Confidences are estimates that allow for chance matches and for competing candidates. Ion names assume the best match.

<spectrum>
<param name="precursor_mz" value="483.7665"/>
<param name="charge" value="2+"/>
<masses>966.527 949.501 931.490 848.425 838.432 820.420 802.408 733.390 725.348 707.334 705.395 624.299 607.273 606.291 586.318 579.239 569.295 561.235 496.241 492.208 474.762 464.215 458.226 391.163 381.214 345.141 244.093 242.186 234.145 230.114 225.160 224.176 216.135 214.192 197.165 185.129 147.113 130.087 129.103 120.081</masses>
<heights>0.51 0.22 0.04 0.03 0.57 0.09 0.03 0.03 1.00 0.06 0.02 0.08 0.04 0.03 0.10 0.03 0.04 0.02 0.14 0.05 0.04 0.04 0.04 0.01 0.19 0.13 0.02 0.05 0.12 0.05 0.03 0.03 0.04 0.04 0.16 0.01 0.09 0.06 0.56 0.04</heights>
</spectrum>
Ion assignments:
- y1, 147.113
- y2, 234.145
- y3, 381.214
- y4, 496.241
- y5, 624.299
- y6, 725.348
- y7, 838.432
- b2, 242.186
- b5, 586.318
- b6, 733.390
- b7, 820.420
- y1-H2O, 129.103
- y1-NH3, 130.087
- y2-H2O, 216.135
- y5-H2O, 606.291
- y5-NH3, 607.273
- y6-H2O, 707.334
- b2-H2O, 224.176
- b2-NH3, 225.160
- b5-NH3, 569.295
- b7-H2O, 802.408
- a2, 214.192
- a6, 705.395
- precursor-H2O++, 474.762
- precursor, 966.527
- TQ internal, 230.114
- QD internal, 244.093
- TQD internal, 345.141
- QDF internal, 391.163
- ITQD internal, 458.226
- TQDF internal, 492.208
- imm F, 120.081
First choice: KITQDFSK (prob. 0.99)
Chemical formula: C43H71N11O14; Error: +0.3 ppm; Intensity explained: 89%; Bond coverage: 7 of 7; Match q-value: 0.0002; Residues the ladder does not order: none

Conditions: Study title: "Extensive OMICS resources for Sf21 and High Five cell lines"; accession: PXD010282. The study covers Spodoptera frugiperda and Trichoplusia ni. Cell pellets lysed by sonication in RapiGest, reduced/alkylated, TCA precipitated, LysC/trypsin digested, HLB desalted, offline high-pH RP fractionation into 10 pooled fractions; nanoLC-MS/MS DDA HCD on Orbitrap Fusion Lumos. Conditions of this sample: strain: High Five; material: cells; extract: tryptic peptides, high pH reversed-phase prefractionated; method: MaxQuant Andromeda peak list, HCD FTMS. Proteins were digested with trypsin. The peak lists were processed by MaxQuant, which moves fragments of known charge to their 1+ m/z.